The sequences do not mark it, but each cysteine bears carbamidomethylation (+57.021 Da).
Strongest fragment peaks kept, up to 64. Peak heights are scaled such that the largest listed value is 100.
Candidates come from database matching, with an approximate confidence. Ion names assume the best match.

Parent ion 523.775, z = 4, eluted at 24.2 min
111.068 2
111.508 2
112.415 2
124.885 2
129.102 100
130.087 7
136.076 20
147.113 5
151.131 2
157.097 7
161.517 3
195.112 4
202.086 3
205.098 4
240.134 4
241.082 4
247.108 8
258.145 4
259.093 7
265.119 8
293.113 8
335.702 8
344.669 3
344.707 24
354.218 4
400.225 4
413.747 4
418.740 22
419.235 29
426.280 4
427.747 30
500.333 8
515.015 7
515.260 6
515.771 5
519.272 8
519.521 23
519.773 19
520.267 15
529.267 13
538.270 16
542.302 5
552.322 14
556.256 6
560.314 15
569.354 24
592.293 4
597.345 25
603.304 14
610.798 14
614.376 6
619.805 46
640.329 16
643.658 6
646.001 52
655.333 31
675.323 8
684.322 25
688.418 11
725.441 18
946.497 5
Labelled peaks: 129.102 [a(2)] | 130.087 [y(1)-NH3] | 136.076 [imm(Y)] | 147.113 [y(1)] | 157.097 [b(2)] | 241.082 [internal-EE-H2O] | 258.145 [y(2)-H2O] | 259.093 [internal-EE] | 265.119 [internal-EY-CO] | 293.113 [internal-EY] | 335.702 [y(5)-H2O 2+] | 344.707 [y(5) 2+] | 354.218 [b(7)-H2O 2+] | 400.225 [y(6)-H2O 2+] | 418.740 [b(8)-H2O 2+] | 419.235 [b(8)-NH3 2+] | 426.280 [b(4)] | 427.747 [b(8) 2+] | 519.272 [parent-H2O 4+] | 519.521 [parent-NH3 4+] | 519.773 [parent-NH3 4+ iso1] | 529.267 [y(8)-H2O 2+] | 538.270 [y(8) 2+] | 542.302 [y(4)-H2O] | 560.314 [y(4)] | 569.354 [a(6)] | 597.345 [b(6)] | 610.798 [y(9)-H2O 2+] | 619.805 [y(9) 2+] | 646.001 [y(15) 3+] | 675.323 [y(10)-H2O 2+] | 684.322 [y(10) 2+] | 688.418 [y(5)] | 725.441 [b(7)] | 946.497 [y(7)]
Ranking:
1) GVIRGNKEYEEEKRQEK (confidence 0.99)
Mods: none
Theoretical neutral mass: 2091.0709 Da
Backbone bonds with an ion: 10 of 16

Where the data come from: The material is from Homo sapiens. Fragmentation | HCD.